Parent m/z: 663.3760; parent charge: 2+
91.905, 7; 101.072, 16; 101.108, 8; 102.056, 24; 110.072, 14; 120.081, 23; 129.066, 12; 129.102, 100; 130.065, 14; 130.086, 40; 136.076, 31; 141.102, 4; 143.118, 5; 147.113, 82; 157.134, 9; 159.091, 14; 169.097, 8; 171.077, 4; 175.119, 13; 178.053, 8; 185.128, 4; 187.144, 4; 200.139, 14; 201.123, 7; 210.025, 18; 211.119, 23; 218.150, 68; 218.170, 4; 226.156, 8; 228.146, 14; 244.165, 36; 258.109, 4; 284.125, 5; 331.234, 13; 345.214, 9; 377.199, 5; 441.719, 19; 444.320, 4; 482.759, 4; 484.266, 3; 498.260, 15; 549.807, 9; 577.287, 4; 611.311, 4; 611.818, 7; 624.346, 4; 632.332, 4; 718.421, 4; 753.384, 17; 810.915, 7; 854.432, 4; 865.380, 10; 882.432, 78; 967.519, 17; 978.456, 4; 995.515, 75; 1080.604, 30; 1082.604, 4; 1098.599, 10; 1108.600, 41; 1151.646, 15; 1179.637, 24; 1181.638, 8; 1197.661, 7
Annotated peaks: none made
Proposed peptide: no peptide assigned
Neutral mass: 1324.737 Da

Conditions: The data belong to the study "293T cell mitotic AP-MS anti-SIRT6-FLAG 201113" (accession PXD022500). Organism(s): Homo sapiens. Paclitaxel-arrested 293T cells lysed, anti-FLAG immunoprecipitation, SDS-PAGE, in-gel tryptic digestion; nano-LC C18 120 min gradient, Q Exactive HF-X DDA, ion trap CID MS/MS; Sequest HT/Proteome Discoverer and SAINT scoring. The sample: strain: HEK293T; material: cells; treatment: paclitaxel (mitotic arrest); time: mitosis; medium: DMEM with 10% fetal bovine serum; extract: anti-FLAG immunoprecipitation, in-gel digest. Cleavage enzyme: trypsin. The technique used to fragment the peptides was HCD.